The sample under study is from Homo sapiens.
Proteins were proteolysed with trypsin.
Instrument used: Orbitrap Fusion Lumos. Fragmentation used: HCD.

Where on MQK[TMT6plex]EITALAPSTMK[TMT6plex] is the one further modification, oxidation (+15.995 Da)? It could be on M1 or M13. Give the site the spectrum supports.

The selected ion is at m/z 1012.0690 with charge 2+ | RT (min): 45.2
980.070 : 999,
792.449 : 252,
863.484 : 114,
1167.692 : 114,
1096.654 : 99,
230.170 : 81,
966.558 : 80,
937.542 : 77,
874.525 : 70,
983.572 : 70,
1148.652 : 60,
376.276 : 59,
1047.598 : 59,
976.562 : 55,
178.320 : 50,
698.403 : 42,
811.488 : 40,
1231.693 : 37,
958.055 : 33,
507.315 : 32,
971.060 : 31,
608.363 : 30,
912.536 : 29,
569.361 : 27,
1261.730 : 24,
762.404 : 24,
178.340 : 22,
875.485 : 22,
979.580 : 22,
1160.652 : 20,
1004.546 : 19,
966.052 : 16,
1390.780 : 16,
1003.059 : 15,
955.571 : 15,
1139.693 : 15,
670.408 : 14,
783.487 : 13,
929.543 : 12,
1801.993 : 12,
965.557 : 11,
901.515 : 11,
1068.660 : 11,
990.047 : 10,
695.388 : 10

M1 accounts for y5 at 792.449, y6 at 863.484 and y12^2 at 874.525, which M13 cannot do. M1 is the site: M[Oxidation]QK[TMT6plex]EITALAPSTMK[TMT6plex].

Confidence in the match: very high
Identified fragments: [(376.276, "y1 +K[TMT6plex]"), (507.315, "y2 +M"), (608.363, "y3 +T"), (695.388, "y4 +S"), (792.449, "y5 +P"), (863.484, "y6 +A"), (976.562, "y7 +L"), (1047.598, "y8 +A"), (1148.652, "y9 +T"), (1261.730, "y10 +I"), (1390.780, "y11 +E"), (874.525, "y12^2 +K[TMT6plex]"), (762.404, "b4"), (875.485, "b5 +I"), (1160.652, "b8 +TAL"), (1231.693, "b9 +A"), (929.543, "y13-H2O^2"), (569.361, "b3-CH4SO"), (698.403, "b4-CH4SO"), (811.488, "b5-CH4SO"), (912.536, "b6-CH4SO"), (983.572, "b7-CH4SO"), (1096.654, "b8-CH4SO"), (1167.692, "b9-CH4SO"), (980.070, "parent-CH4SO^2"), (1003.059, "parent-H2O^2"), (230.170, "whole tag")]